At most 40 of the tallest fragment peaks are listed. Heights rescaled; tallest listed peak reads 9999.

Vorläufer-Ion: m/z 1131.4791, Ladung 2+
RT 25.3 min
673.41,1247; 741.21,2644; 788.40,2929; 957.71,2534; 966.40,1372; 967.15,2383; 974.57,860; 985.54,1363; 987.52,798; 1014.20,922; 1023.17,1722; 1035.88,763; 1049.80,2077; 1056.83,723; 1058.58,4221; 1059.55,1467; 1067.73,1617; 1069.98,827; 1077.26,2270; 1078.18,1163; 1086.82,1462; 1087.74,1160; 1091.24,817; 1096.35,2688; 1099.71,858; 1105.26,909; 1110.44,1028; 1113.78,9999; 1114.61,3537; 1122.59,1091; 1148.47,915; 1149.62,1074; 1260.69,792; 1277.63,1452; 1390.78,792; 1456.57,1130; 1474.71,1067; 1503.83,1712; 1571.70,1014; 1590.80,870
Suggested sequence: EC[+57.0215]C[+57.0215]HGDLLEC[+71.0371]ADDRADLAK [75%]
Assignments:
673.41,1247 y6; 741.21,2644 b6-18; 788.40,2929 y7; 957.71,2534 ?; 966.40,1372 b16^2+; 967.15,2383 ?; 974.57,860 y9; 985.54,1363 b8; 987.52,798 ?; 1014.20,922 ?; 1023.17,1722 b17^2+; 1035.88,763 ?; 1049.80,2077 ?; 1056.83,723 ?; 1058.58,4221 b18^2+; 1059.55,1467 ?; 1067.73,1617 ?; 1069.98,827 ?; 1077.26,2270 ?; 1078.18,1163 ?; 1086.82,1462 ?; 1087.74,1160 ?; 1091.24,817 ?; 1096.35,2688 b9-18; 1099.71,858 ?; 1105.26,909 ?; 1110.44,1028 ?; 1113.78,9999 ?; 1114.61,3537 ?; 1122.59,1091 parent-18^2+; 1148.47,915 y10; 1149.62,1074 ?; 1260.69,792 ?; 1277.63,1452 y11; 1390.78,792 y12; 1456.57,1130 b12-18; 1474.71,1067 b12; 1503.83,1712 y13; 1571.70,1014 b13-18; 1590.80,870 ?

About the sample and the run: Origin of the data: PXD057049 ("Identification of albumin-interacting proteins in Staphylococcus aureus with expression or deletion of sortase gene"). The sample was taken from Staphylococcus aureus. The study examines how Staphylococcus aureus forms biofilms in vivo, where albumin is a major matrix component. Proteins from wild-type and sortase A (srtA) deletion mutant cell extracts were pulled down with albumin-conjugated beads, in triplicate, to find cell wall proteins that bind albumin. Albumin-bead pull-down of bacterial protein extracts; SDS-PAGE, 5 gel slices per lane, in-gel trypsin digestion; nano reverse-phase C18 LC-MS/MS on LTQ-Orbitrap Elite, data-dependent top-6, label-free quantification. Recorded for this sample: genotype: srtA deletion; treatment: albumin bait; extract: albumin pull-down. The proteins were cleaved with trypsin. Instrument: LTQ Orbitrap Elite, CID. Expect fragment mass errors of up to 0.5 m/z.